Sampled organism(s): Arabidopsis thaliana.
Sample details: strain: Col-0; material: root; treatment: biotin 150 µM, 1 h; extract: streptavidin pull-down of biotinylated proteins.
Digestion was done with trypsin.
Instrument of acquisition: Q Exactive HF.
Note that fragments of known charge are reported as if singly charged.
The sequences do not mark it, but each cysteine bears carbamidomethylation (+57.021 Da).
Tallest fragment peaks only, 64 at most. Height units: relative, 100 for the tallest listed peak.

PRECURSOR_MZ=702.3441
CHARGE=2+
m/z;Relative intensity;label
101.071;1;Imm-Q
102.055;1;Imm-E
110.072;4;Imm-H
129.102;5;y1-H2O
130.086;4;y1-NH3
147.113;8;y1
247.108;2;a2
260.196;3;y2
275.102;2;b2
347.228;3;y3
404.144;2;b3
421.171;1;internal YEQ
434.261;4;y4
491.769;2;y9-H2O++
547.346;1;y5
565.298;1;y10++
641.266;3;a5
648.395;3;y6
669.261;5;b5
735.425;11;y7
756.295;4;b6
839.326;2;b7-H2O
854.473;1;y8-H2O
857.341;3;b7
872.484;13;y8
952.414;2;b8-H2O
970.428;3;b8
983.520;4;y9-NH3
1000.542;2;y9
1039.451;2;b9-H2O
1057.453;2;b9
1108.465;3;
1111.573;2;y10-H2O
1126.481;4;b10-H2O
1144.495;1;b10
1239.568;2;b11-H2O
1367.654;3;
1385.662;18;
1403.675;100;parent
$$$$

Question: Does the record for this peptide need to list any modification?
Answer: Yes, list cyclisation to pyroglutamate on the N-terminus.

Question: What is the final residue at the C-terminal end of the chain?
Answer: K, lysine.

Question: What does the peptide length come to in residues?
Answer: Residues: 12.

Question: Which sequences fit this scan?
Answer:
#1 [-17.0265]-QYEQHSTLSSLK (0.99)

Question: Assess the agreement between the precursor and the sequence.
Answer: m/z (calc) = 702.3437; error = +0.6 ppm.

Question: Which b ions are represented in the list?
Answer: b2, b3, b5, b6, b7, b8, b9 and b10.